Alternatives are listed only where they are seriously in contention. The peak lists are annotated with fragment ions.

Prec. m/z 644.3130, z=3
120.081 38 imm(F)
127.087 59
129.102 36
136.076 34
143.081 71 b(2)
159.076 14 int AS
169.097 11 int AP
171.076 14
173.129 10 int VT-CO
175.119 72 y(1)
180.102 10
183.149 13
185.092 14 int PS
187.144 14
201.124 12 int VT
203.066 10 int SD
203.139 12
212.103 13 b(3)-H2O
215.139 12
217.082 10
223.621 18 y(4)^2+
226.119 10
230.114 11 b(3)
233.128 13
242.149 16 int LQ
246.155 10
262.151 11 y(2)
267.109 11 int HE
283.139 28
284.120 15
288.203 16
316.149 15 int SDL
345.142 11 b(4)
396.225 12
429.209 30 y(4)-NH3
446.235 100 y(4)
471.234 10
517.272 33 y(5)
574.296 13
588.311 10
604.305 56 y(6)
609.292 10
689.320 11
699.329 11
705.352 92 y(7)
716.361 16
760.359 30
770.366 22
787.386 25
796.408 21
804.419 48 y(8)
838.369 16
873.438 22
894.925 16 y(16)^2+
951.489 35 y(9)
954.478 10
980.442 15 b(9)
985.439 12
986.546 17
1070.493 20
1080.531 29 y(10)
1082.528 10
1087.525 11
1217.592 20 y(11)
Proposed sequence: AASDLQQHEFVTSAPSSR
Posterior probability: 99%
Theoretical neutral mass: 1929.9181 Da
Precursor mass error: -0.5 ppm
Share of listed intensity explained: 57%
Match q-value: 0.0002
Protein: non-specific serine/threonine protein kinase (PTSG_10780, F2UQC7)
Organism: Salpingoeca rosetta
Order not fixed by the main ion series: L5-Q7, P15-S16

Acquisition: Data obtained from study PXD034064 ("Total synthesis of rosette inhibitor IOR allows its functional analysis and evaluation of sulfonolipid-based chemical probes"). Proteolysis was carried out with trypsin.